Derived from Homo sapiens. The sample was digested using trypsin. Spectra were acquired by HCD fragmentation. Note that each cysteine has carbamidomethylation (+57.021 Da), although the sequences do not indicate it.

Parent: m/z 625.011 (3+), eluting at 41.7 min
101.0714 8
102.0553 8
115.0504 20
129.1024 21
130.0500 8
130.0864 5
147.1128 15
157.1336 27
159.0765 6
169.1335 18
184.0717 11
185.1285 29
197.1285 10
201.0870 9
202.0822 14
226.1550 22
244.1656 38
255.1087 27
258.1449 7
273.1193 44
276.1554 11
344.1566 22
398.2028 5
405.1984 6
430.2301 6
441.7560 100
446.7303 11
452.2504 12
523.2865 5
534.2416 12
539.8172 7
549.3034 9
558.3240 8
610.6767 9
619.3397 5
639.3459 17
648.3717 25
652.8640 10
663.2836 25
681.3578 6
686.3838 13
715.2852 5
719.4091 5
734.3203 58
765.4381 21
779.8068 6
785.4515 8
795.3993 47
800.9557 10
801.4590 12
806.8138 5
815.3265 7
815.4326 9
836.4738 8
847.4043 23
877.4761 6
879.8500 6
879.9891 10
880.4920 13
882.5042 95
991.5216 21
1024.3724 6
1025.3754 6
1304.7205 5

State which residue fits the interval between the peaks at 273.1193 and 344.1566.
gap=71.0373; residue=alanine (A); residue mass=71.0371

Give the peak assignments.
147.1128 = y1 +K; 244.1656 = y2 +P; 430.2301 = y4 +GE; 558.3240 = y5 +K; 686.3838 = y6 +Q; 785.4515 = y7 +V; 882.5042 = y8 +P; 441.7560 = y8++; 539.8172 = y10++ +PV; 1304.7205 = y12 +PE; 652.8640 = y12++; 765.4381 = y14++ +PK; 800.9557 = y15++ +A; 836.4738 = y16++ +A; 879.9891 = y17++ +S; 115.0504 = b1 +[+43.0058]-A; 202.0822 = b2 +S; 273.1193 = b3 +A; 344.1566 = b4 +A; 795.3993 = b8; 398.2028 = b8++; 446.7303 = b9++ +P; 991.5216 = b10 +V; 815.4326 = b16++; 129.1024 = y1-H2O; 130.0864 = y1-NH3; 226.1550 = y2-H2O; 184.0717 = b2-H2O; 255.1087 = b3-H2O; 619.3397 = precursor-NH3+++; 159.0765 = internal-SA; 169.1335 = internal-PV-CO; 197.1285 = internal-PV; 452.2504 = internal-PKPE; 549.3034 = internal-PKPEP; 639.3459 = internal-PVQKGE; 648.3717 = internal-PKPEPV; 101.0714 = imm. Q; 102.0553 = imm. E; 801.4590 = y15++ iso1; 880.4920 = y17++ iso1

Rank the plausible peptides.
[+43.0058]-ASAAPKPEPVPVQKGEPK - very high

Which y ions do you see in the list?
y1, y2, y4, y5, y6, y7, y8, y10, y12, y14, y15, y16 and y17.